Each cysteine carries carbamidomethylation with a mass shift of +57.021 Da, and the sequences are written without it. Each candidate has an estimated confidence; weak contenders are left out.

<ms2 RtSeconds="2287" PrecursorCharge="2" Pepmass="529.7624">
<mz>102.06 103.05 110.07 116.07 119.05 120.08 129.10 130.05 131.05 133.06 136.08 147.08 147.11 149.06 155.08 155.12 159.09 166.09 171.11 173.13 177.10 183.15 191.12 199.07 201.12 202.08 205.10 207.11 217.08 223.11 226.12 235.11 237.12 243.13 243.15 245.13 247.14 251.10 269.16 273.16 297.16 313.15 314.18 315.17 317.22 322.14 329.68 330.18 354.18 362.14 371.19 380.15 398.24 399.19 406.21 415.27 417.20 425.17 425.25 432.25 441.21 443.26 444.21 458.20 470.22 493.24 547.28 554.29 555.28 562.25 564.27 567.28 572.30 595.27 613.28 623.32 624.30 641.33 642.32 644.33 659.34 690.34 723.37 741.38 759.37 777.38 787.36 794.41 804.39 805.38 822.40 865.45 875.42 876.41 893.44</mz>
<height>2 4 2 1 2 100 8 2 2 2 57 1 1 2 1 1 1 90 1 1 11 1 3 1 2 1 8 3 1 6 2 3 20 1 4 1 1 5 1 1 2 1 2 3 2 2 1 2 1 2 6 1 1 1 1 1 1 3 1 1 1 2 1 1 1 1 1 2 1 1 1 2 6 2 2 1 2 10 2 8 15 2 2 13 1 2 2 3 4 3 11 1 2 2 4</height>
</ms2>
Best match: KNSLESYAF (0.99)
Error: +2.1 ppm
Explained intensity: 75%
Backbone bonds with an ion: 7 of 8
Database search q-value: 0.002
Peptide ends: one end was not made by the enzyme
Annotated peaks: imm(E) 102.06, imm(F) 120.08, imm(Y) 136.08, y1 166.09, internal SL-CO 173.13, internal ES-H2O 199.07, internal SL 201.12, internal NS 202.08, internal YA-CO 207.11, internal ES 217.08, internal SY-CO 223.11, b2-NH3 226.12, internal YA 235.11, y2 237.12, internal LE 243.13, b2 243.15, internal SY 251.10, internal NSL-H2O 297.16, b3-NH3 313.15, internal NSL 315.17, internal SYA 322.14, b3 330.18, internal ESY-H2O 362.14, internal ESY 380.15, a4 415.27, internal SLES 417.20, b4-H2O 425.25, b4 443.26, internal NSLE 444.21, b5-H2O 554.29, b5-NH3 555.28, b5 572.30, b6-H2O 641.33, b6 659.34, a7 794.41, b7-H2O 804.39, b7-NH3 805.38, b7 822.40, a8 865.45, b8-H2O 875.42, b8-NH3 876.41, b8 893.44

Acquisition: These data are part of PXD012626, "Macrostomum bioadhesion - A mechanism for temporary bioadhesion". Source organism: Macrostomum lignano. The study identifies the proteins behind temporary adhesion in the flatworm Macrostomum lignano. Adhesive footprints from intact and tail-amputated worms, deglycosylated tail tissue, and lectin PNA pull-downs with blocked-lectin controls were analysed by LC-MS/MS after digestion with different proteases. The sample: strain: DV1; material: tail tissue; extract: deglycosylated. The enzyme used for digestion was Lys-N. Acquisition details: instrument Q Exactive, fragmentation HCD.